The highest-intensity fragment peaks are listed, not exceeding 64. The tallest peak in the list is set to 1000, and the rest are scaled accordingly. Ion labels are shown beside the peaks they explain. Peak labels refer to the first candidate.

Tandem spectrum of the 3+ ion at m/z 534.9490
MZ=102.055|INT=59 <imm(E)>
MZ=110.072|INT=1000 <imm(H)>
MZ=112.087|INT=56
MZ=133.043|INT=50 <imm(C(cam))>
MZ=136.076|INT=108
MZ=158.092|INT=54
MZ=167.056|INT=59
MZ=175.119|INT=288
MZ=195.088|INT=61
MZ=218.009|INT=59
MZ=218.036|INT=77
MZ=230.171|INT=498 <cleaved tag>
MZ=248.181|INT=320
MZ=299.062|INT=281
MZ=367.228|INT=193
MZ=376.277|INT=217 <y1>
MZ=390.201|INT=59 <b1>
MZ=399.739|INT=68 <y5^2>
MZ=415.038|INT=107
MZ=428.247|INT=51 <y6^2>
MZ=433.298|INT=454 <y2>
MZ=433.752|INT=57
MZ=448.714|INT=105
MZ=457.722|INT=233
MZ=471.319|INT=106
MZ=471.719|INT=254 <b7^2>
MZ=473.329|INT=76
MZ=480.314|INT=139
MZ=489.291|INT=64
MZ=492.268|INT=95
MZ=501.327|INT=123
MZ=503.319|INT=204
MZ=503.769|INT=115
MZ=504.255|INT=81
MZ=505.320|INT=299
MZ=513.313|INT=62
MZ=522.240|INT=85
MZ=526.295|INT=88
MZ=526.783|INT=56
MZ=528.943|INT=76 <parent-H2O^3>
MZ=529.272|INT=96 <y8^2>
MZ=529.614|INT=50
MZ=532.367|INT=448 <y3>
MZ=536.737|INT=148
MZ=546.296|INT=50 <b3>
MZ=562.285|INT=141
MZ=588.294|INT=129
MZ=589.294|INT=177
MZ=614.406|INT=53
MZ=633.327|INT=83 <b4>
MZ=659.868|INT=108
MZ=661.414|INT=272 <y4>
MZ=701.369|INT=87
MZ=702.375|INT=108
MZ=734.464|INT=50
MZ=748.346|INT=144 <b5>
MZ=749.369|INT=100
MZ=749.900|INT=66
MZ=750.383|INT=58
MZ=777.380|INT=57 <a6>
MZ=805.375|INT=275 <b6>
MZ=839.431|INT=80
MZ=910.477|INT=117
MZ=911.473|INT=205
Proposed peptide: (tmt)-C(cam)VGSN(deam)GHEVGK(tmt)
Est. probability: 99%
Alternatives: none found
Modified residues: a TMT 6/10/11-plex tag on the N-terminus, carbamidomethylation on C1, deamidation on N5 and a TMT 6/10/11-plex tag on K11 | Formula: C61[13C]8H113N17[15N]2O22S | Calculated mass: 1601.8237 Da | Share of listed intensity explained: 44% | Bond coverage: 9 of 10 | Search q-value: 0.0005

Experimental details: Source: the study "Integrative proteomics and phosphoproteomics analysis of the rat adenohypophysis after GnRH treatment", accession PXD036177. The sample material stems from Rattus norvegicus. Sample conditions: material: adenohypophysis; multiplexed conditions: negative control and GnRH (gonadorelin) treated. Digestion enzyme: trypsin. Spectra from Q Exactive HF, fragmentation method HCD.